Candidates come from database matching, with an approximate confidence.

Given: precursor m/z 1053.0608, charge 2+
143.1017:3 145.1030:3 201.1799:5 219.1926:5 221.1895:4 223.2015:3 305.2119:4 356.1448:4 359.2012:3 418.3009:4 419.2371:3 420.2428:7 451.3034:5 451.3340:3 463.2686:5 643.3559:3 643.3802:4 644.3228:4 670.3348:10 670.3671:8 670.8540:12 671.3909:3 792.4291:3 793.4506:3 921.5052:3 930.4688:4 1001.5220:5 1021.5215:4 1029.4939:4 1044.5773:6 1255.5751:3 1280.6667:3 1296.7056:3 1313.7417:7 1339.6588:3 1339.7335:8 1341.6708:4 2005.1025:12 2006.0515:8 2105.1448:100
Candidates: {"(itraq8)-GTSNQPLTQEFFK(itraq8)": "low"}
Fragment assignments:
1313.7417  y8
792.4291  b5
1296.7056  y8-NH3
1044.5773  p-NH3^2
2105.1448  p
305.2119  intact tag

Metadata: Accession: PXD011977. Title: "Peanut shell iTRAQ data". The biological source of the sample is Arachis hypogaea. Sample details: run type: fraction series; material: shell; extract: high-pH reversed-phase peptide fraction; itraq channels: mixed treatment conditions. Enzyme used for proteolysis: trypsin. Source instrument: TripleTOF 5600.